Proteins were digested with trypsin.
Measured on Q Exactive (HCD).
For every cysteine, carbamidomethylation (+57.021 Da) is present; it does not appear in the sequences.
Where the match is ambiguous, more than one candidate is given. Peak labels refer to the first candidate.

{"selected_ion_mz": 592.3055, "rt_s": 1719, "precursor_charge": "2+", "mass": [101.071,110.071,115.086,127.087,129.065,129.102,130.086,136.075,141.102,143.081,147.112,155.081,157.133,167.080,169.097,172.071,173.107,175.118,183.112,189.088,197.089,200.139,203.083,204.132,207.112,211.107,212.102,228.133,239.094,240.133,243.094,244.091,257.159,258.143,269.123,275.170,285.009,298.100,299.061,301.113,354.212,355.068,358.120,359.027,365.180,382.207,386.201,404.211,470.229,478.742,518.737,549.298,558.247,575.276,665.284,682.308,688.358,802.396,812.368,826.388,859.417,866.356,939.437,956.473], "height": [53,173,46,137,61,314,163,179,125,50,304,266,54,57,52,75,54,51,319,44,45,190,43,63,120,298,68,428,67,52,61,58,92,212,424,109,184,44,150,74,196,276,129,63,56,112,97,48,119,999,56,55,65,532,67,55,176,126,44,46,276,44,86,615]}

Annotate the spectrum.
y1 +K = 147.112; y2 +Q = 275.170; y3 +E = 404.211; y5 +GN = 575.276; y6 +I = 688.358; y7 +N = 802.396; y8 +G = 859.417; y9 +P = 956.473; y9²⁺ = 478.742; b2 +IN = 228.133; b4 +PG = 382.207; y1-H2O = 129.102; y1-NH3 = 130.086; y2-H2O = 257.159; y2-NH3 = 258.143; y3-H2O = 386.201; y5-NH3 = 558.247; y9-NH3 = 939.437; y9-NH3²⁺ = 470.229; b2-NH3 = 211.107; b4-NH3 = 365.180; a2 = 200.139; a4 = 354.212; internal PG-CO = 127.087; internal PG = 155.081; internal GN = 172.071; internal NP = 212.102; internal NE = 244.091; internal NPG = 269.123; internal GNE = 301.113; immonium Q = 101.071

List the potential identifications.
INPGNIGNEQK - 99%

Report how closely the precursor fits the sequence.
Expected m/z 592.3069; deviation -2.4 ppm.

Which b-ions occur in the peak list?
b2 and b4.

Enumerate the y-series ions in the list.
y1, y2, y3, y5, y6, y7, y8 and y9.

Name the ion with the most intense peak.
m/z 478.742 is assigned as y9²⁺, that is, the last 9 residues (PGNIGNEQK), charge 2+.